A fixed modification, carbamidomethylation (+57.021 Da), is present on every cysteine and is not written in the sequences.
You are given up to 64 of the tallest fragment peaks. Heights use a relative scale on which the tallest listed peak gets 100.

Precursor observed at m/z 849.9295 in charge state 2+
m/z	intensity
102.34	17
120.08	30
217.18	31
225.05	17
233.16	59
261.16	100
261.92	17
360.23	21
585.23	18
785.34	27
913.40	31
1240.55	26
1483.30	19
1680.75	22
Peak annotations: y4 (585.23); y6 +SL (785.34); y7 +Q (913.40); y10 +NNV (1240.55); b2 +FL (261.16); b3 +V (360.23); a2 (233.16); F immonium (120.08)
Match: FLVVNNVQSLYCDK
Probability correct: 90%
Elemental formula: C76H119N19O23S | Theoretical neutral mass: 1697.8447 Da | Mass error: -0.1 ppm | Bond coverage: 6 of 13 | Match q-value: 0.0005 | Source protein: Nop domain-containing protein (H312_00104, A0A059F638) | Protein positions: 73-86 | Species: Anncaliia algerae | Order not shown by the fragments: F1-L2, N5-V7, S9-L10, Y11-K14

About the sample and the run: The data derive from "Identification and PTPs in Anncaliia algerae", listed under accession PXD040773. Species of origin: Anncaliia algerae. Peptides were generated by digestion with trypsin. Instrument: Q Exactive HF, HCD.